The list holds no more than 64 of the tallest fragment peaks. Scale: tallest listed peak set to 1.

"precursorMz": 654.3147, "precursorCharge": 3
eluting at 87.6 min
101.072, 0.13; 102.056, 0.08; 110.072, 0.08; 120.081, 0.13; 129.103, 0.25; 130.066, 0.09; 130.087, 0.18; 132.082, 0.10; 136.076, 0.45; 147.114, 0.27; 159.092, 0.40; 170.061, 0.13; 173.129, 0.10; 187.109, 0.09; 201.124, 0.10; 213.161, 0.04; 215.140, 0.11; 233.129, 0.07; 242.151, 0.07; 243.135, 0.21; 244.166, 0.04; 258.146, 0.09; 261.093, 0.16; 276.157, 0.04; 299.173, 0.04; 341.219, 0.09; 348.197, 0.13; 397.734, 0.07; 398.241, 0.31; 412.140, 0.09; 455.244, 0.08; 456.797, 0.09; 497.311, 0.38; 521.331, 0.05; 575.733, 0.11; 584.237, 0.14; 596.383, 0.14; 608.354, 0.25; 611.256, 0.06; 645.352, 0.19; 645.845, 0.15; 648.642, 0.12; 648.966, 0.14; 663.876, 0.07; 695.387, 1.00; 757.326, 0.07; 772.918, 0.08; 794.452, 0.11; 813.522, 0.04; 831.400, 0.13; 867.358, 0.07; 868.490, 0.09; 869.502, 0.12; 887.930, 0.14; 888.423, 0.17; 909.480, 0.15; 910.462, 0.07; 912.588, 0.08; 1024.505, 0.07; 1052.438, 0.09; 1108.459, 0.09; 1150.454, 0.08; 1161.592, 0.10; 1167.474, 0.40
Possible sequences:
1) WNTRESYDDVSSFRAK, fairly high
PTMs: none; Precursor error: +7.5 ppm; Share of listed intensity explained: 55%; Bond coverage: 7 of 15; Source protein: Probable rRNA-processing protein EBP2 (EBNA1BP2, Q99848); Location: 259-274; Measured neutral mass: 1959.922 Da
Peak identities:
mz,ion
147.114,y1
608.354,y5
695.387,y6
348.197,y6^2
794.452,y7
397.734,y7^2
909.480,y8
455.244,y8^2
1024.505,y9
887.930,y15^2
1052.438,b8
1167.474,b9
584.237,b9^2
129.103,y1-H2O
130.087,y1-NH3
201.124,y2-NH3
757.326,b6-NH3
1150.454,b9-NH3
575.733,b9-NH3^2
648.642,precursor-NH3^3
187.109,internal VS
102.056,immonium E
120.081,immonium F
136.076,immonium Y
159.092,immonium W
888.423,y15^2+i

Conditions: Taxonomy: Homo sapiens. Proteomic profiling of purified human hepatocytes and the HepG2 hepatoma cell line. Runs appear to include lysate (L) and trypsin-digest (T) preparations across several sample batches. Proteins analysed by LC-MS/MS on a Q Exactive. Sample conditions: method: Q Exactive, LC-MS/MS. Digested with trypsin. Fragmentation type: HCD.